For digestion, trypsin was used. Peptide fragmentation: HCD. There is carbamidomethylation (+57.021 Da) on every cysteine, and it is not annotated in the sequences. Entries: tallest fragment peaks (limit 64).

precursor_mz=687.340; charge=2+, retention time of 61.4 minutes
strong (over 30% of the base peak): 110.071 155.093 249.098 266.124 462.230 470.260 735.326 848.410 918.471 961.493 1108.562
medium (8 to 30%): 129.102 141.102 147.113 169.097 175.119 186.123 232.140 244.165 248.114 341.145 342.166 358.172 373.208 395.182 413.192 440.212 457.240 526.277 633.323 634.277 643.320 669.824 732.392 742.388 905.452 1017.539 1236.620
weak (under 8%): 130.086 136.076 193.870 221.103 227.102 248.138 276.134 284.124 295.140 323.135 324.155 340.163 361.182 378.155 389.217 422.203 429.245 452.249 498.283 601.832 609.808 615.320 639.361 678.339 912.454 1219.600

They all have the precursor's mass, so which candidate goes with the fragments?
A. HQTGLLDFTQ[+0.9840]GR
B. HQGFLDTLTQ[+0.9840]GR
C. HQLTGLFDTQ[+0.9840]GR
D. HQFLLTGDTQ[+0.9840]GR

Answer: D

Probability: 99%
Peak identities:
- 1108.562: y10
- 110.071: immonium H
- 266.124: b2
- 462.230: y4
- 735.326: y7
- 848.410: y8
- 249.098: b2-NH3
- 961.493: y9
- 1236.620: y11
- 395.182: b3-H2O
- 413.192: b3
- 526.277: b4
- 634.277: y6
- 232.140: y2
- 175.119: y1
- 248.114: b2-H2O
- 639.361: b5
- 1219.600: y11-NH3
- 678.339: precursor-H2O(2+)
- 389.217: internal-QFL
- 912.454: b8
- 609.808: y11-H2O(2+)
- 276.134: internal-QF
- 361.182: y3
- 248.138: internal-QF-CO
- 498.283: a4